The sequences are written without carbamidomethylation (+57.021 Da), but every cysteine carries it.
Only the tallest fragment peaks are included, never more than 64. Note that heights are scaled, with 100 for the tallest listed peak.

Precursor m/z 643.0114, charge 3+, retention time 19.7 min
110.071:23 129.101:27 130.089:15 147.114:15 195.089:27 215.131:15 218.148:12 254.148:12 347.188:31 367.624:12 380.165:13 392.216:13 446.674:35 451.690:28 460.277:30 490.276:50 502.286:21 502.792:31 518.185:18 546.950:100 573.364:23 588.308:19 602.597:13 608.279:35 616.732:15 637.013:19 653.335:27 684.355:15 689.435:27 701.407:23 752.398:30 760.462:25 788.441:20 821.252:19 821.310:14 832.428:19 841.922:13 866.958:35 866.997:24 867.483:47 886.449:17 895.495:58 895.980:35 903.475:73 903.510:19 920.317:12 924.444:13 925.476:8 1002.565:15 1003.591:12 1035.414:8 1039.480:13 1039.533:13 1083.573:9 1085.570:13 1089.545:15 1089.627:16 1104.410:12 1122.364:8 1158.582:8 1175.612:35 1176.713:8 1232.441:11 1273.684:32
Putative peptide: HGPVVYVGDDKAQTITVK (confident, 99%)
Theoretical neutral mass: 1926.0211 Da
Precursor mass error: -4.5 ppm
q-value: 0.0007
Observed mass: 1926.012 Da
Order not fixed by the main ion series: P3-V5, G8-D9, Q13-V17
Peak identities: y1 at 147.114 | y6 at 689.435 | y7 at 760.462 | y9 at 1003.591 | y9^2+ at 502.286 | y11 at 1175.612 | y11^2+ at 588.308 | y16^2+ at 866.958 | y17^2+ at 895.495 | b2 at 195.089 | b5 at 490.276 | b6 at 653.335 | b7 at 752.398 | b9 at 924.444 | b10 at 1039.480 | y1-H2O at 129.101 | y1-NH3 at 130.089 | y11-NH3 at 1158.582 | y17-H2O^2+ at 886.449 | b16-H2O^2+ at 832.428 | parent-H2O^3+ at 637.013 | internal GPV at 254.148 | H immonium at 110.071

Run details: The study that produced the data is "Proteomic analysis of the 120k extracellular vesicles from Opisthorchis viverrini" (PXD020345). Biological source: Opisthorchis viverrini. Sample conditions: material: 120k extracellular vesicles from adult worm excretory/secretory products; medium: RPMI 1640 with 1% glucose; extract: intravesicular cargo proteins (sonication release); fraction: gel slice 2. The digestion used trypsin. Note that the instrument was TripleTOF 6600.